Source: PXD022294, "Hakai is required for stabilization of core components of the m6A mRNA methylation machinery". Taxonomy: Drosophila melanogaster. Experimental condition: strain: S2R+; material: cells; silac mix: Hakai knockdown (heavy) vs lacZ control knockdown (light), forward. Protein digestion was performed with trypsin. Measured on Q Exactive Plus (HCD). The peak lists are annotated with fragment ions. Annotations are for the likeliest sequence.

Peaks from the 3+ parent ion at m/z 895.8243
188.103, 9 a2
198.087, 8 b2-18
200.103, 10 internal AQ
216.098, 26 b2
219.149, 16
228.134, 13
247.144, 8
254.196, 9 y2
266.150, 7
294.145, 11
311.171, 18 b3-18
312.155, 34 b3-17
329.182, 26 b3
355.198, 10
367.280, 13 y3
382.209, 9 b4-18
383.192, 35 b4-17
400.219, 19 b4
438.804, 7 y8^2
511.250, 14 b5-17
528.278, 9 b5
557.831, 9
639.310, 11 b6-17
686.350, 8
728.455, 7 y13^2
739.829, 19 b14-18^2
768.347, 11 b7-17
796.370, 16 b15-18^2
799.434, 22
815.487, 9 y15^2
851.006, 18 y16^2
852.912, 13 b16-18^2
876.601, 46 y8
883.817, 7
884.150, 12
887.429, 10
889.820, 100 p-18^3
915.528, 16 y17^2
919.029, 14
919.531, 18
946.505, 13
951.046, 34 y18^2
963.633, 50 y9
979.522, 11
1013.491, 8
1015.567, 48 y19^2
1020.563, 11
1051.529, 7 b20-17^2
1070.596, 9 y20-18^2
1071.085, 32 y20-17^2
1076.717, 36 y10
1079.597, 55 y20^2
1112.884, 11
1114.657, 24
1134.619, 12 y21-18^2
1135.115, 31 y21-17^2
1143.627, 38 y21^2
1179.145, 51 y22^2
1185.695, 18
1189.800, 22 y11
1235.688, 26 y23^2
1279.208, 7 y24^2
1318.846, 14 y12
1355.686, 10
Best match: QSLAQQEAEASSHELLSPVLTVLVK(+8.01)
Estimated probability: 99%
Lower-ranked matches: none
Mods: a heavy SILAC label on K25
Mass error: +1.3 ppm
Explained intensity: 78%
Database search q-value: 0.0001
Precursor neutral mass: 2684.451 Da
Residues whose order the peaks leave open: P18-V22, V24-K25